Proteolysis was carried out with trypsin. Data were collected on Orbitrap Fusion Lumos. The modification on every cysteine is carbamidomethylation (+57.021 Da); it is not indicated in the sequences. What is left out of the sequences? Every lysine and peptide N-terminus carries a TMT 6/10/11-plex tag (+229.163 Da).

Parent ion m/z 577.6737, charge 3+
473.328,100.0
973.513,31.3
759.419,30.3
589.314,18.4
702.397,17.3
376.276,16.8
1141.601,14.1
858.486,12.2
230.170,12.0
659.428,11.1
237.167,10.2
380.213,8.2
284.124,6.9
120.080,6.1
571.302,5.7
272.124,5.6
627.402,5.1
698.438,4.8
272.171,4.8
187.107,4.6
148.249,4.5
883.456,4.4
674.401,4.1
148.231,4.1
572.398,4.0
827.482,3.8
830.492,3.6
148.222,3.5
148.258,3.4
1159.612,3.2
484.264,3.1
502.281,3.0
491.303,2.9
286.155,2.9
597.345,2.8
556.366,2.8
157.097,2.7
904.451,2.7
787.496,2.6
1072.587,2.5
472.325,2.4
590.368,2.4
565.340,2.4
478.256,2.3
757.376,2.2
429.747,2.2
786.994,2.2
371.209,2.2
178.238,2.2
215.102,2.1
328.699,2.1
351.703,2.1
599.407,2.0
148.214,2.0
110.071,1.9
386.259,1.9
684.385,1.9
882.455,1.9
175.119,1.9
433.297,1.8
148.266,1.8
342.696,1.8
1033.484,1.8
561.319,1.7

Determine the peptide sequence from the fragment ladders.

Converting the precursor at m/z 577.6737 (3+) to neutral mass gives 1729.999 Da.

Take water plus a proton (19.018) as the start and read the y series from the C-terminus:
y1 376.276: +357.258 = K(+229.16)
y2 473.328: +97.052 = P
y3 572.398: +99.070 = V
y4 659.428: +87.030 = S
MH+ exceeds the last y ion by 1071.58, corresponding to an open gap

Start at 1.007 (a proton) and follow the b series from the N-terminus:
b(n) 502.281: +501.274 = an open gap
b(n) 589.314: +87.033 = S
b(n) 702.397: +113.083 = L/I
b(n) 759.419: +57.022 = G
b(n) 858.486: +99.067 = V
b(n) 973.513: +115.027 = D
b(n) 1072.587: +99.074 = V
b(n) 1159.612: +87.025 = S
Subtracting water and the last b ion from MH+: 553.38 = an open gap

Sequence with mass gaps: [gap 501.274]SLGVDVSVPK. I and L are not distinguished.

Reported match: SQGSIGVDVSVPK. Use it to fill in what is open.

The gap of 501.274 is [TMT6plex]-SQG, calculated 501.275.
The whole peptide comes to 1729.998 Da, against 1729.999 measured.

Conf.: 0.99
Ions assigned: GV internal = 157.097; VS internal = 187.107; VD internal = 215.102; tag ion = 230.170; y2(2+) = 237.167; GVD internal = 272.124; y1 = 376.276; y2 = 473.328; b3 = 502.281; a4 = 561.319; b4-H2O = 571.302; y3 = 572.398; b4 = 589.314; y4 = 659.428; a5 = 674.401; b5-H2O = 684.385; b5 = 702.397; b6 = 759.419; a7 = 830.492; b7 = 858.486; b8 = 973.513; b9 = 1072.587; b10-H2O = 1141.601; b10 = 1159.612